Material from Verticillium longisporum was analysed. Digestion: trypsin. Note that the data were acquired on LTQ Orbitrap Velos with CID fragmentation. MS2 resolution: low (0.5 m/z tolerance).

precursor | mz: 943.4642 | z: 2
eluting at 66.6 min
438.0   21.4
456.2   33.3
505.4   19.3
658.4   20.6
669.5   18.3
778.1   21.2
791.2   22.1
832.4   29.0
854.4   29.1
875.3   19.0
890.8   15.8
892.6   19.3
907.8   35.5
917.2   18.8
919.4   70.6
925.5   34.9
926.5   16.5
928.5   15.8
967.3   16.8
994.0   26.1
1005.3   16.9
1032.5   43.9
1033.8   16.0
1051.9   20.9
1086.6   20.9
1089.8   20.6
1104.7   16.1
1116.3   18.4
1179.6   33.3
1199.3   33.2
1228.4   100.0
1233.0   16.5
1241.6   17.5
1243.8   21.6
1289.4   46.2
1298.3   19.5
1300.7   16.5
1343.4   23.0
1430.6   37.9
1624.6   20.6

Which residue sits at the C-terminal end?
The residue is lysine (K).

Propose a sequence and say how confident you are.
[-17.0265]-QASSVSDPVLSYFFLDK - confident, 99%

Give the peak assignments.
b5-18 438.0 | b5 456.2 | b7 658.4 | y5 669.5 | y6 832.4 | b9 854.4 | y7 919.4 | b10 967.3 | y8 1032.5 | y10 1228.4 | y11 1343.4 | y12 1430.6 | b15 1624.6

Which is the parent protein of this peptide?
Intradiol ring-cleavage dioxygenases domain-containing protein (BN1723_017448, A0A0G4L1S6), residues 285 to 301; the same sequence is also encoded elsewhere (other genes: 2).